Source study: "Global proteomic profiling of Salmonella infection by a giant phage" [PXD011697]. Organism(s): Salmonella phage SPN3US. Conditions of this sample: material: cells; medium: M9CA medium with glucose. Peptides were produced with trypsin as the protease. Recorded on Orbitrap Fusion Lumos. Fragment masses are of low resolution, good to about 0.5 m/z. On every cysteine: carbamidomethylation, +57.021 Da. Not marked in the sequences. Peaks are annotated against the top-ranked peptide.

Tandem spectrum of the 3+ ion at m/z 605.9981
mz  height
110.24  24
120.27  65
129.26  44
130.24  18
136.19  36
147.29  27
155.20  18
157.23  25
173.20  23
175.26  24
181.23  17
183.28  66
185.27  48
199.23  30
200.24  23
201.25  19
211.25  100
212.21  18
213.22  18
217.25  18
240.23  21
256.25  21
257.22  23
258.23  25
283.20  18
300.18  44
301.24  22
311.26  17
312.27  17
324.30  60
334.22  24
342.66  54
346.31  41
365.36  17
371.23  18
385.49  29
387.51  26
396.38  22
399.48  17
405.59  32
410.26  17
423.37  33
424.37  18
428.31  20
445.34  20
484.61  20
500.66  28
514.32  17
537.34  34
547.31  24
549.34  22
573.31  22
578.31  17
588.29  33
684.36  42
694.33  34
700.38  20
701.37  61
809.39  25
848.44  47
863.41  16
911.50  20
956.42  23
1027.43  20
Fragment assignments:
m/z 120.27: imm(F)
m/z 129.26: y1-H2O
m/z 147.29: y1
m/z 183.28: a2
m/z 211.25: b2
m/z 257.22: y2-H2O
m/z 258.23: y2-NH3
m/z 324.30: b3
m/z 346.31: y3
m/z 423.37: b4
m/z 428.31: b8^2+ or y4-NH3
m/z 445.34: y4
m/z 537.34: b5
m/z 573.31: y5
m/z 684.36: b6
m/z 701.37: y6
m/z 848.44: y7
Possible identities: {"[Delta:H(2)C(2)]-IAIVNM[Oxidation]GNLFQQVAQK": 0.85}
Modifications: an acetaldehyde adduct on the N-terminus and oxidation on M6 | Precursor mass error: +0.6 ppm | Bond coverage: 11 of 15 | Measured neutral mass: 1814.972 Da | Residues whose order the peaks leave open: I1-A2, G7-L9, A14-Q15